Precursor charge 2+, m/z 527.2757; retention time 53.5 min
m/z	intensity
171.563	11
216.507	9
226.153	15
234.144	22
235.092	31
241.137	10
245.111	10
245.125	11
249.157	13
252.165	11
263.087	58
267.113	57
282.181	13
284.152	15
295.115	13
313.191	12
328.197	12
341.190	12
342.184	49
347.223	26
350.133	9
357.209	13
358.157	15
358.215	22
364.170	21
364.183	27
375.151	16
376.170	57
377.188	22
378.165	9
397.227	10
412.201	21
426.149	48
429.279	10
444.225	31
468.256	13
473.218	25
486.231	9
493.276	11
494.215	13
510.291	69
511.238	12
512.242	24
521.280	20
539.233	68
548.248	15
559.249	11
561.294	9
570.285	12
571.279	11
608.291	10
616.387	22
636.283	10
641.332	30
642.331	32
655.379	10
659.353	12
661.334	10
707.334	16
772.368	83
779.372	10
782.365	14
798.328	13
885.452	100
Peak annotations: 234.144 y2, 282.181 b3, 342.184 internal-PLM, 347.223 y3, 364.183 internal-YIS, 376.170 internal-LMM, 426.149 internal-MMY, 510.291 y4, 539.233 internal-LMMY, 636.283 internal-PLMMY, 641.332 y5, 707.334 b6, 772.368 y6, 885.452 y7
First choice: APLMMYISK (almost certain)
Theoretical neutral mass: 1052.5399 Da | Mass error: -2.9 ppm | Share of listed intensity explained: 43% | Bond coverage: 6 of 8 | Observed mass: 1052.537 Da | Residues the ladder does not order: A1-P2, S8-K9

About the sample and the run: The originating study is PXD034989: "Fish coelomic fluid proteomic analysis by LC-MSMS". Peptides were generated by digestion with trypsin. Spectrometer: timsTOF Pro.